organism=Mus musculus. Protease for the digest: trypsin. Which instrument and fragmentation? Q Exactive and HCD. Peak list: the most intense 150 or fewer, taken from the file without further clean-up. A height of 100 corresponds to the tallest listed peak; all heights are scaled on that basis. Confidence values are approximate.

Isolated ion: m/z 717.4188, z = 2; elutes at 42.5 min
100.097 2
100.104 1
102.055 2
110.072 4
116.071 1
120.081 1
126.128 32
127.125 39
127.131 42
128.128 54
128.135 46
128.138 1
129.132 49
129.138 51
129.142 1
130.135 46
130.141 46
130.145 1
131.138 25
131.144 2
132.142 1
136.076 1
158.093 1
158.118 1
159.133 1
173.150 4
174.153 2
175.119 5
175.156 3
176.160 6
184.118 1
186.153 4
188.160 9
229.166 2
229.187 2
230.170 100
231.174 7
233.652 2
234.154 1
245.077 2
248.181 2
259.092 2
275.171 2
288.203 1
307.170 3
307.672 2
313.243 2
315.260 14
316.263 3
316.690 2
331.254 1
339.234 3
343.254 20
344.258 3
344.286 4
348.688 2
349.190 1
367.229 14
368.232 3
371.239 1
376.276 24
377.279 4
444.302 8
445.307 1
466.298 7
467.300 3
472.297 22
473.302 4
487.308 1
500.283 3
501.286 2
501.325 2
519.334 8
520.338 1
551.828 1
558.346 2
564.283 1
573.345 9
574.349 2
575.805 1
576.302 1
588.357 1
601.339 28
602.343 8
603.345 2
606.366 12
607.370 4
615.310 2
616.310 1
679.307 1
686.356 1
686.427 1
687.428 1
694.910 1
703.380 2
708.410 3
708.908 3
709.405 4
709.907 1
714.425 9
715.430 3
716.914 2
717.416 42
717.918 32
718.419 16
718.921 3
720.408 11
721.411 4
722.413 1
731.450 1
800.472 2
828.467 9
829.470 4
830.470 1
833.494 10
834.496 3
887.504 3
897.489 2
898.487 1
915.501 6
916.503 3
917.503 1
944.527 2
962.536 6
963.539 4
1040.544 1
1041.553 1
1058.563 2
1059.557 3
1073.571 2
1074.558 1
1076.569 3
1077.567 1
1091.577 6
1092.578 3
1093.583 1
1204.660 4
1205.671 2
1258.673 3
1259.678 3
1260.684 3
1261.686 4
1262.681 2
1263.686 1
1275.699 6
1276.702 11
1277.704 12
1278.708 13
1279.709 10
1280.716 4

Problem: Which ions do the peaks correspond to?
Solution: 376.276 is y1, 519.334 is y2, 606.366 is y3, 720.408 is y4, 833.494 is y5, 962.536 is y6, 1091.577 is y7, 343.254 is b1, 472.297 is b2, 601.339 is b3, 714.425 is b4, 828.467 is b5, 915.501 is b6, 1058.563 is b7, 501.325 is y2-H2O, 588.357 is y3-H2O, 703.380 is y4-NH3, 944.527 is y6-H2O, 1073.571 is y7-H2O, 1074.558 is y7-NH3, 897.489 is b6-H2O, 1040.544 is b7-H2O, 315.260 is a1, 444.302 is a2, 573.345 is a3, 686.427 is a4, 800.472 is a5, 887.504 is a6, 708.410 is precursor-H2O++, 708.908 is precursor-NH3++, 717.416 is precursor++, 259.092 is EE internal, 102.055 is immonium E, 230.170 is cleaved tag, 126.128 is tag reporter, 127.125 is tag reporter, 127.131 is tag reporter, 128.128 is tag reporter, 128.135 is tag reporter, 128.138 is tag reporter, 129.132 is tag reporter, 129.138 is tag reporter, 129.142 is tag reporter, 130.135 is tag reporter, 130.141 is tag reporter, 130.145 is tag reporter, 131.138 is tag reporter, 131.144 is tag reporter, 132.142 is tag reporter M+1, 231.174 is cleaved tag M+1, 316.263 is a1 M+1, 344.258 is b1 M+1, 377.279 is y1 M+1, 445.307 is a2 M+1, 473.302 is b2 M+1, 520.338 is y2 M+1, 574.349 is a3 M+1, 602.343 is b3 M+1, 603.345 is b3 M+2, 607.370 is y3 M+1, 709.405 is precursor-NH3++ M+1, 709.907 is precursor-NH3++ M+2, 715.430 is b4 M+1, 717.918 is precursor++ M+1, 718.419 is precursor++ M+2, 718.921 is precursor++ M+3, 721.411 is y4 M+1, 722.413 is y4 M+2, 829.470 is b5 M+1, 830.470 is b5 M+2, 834.496 is y5 M+1, 898.487 is b6-H2O M+1, 916.503 is b6 M+1, 917.503 is b6 M+2, 963.539 is y6 M+1, 1041.553 is b7-H2O M+1, 1059.557 is b7 M+1, 1092.578 is y7 M+1, 1093.583 is y7 M+2

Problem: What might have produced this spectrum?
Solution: (tmt)-LEELNSE(me)K(tmt) (prob. 90%)